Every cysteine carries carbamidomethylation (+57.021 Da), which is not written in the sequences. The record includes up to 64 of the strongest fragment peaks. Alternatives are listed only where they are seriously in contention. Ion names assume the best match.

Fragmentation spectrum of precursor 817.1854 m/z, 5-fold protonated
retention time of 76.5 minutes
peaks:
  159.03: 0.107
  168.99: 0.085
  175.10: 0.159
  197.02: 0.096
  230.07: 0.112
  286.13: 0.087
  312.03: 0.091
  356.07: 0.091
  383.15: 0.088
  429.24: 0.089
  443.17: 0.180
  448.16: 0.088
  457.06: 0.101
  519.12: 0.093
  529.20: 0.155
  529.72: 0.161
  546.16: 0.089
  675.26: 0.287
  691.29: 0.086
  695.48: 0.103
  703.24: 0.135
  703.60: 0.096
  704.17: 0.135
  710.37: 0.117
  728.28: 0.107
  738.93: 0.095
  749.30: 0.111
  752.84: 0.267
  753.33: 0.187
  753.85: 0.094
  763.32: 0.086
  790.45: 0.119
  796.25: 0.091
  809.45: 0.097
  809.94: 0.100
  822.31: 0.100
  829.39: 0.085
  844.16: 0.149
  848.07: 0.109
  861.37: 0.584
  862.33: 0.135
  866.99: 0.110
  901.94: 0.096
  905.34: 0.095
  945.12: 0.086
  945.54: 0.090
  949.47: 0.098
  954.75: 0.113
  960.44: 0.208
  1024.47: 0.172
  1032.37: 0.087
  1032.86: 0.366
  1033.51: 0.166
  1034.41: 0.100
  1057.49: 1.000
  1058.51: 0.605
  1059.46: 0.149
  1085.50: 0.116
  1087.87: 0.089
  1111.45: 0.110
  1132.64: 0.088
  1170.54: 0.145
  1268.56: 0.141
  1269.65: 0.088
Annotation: 175.10 y1 +R, 312.03 y2 +H, 383.15 y3 +A, 546.16 y4 +Y, 675.26 y5 +E, 861.37 y6 +W, 960.44 y7 +V, 1057.49 y8 +P, 1170.54 y9 +L, 901.94 y15(2+), 945.54 y16(2+) +S, 443.17 b4, 728.28 b7 +PST, 703.60 b13(2+), 752.84 b14(2+) +V, 809.45 b15(2+) +I, 866.99 b16(2+) +D, 1032.86 b19(2+) +CGD, 710.37 b7-H2O, 529.20 y4-NH3 or y8(2+), 1268.56 y10-NH3 or b12, 159.03 imm. W, 862.33 y6 13C, 1058.51 y8 13C
Interpretation: KGAWPSTLLSVQHVIDCGDAGSCEGGNDLPVWEYAHR
Reliability: near certain
Not ruled out: none close
Mods: only the fixed ones | Explained intensity: 55% | Backbone bonds with an ion: 18 of 36 | Measured neutral mass: 4080.891 Da | Residues whose order the peaks leave open: K1-W4, P5-T7, L8-H13, C17-D19, A20-G21, C23-D28

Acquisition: Digestion protease: trypsin. These are HCD spectra. MS2 resolution: low (0.5 m/z tolerance).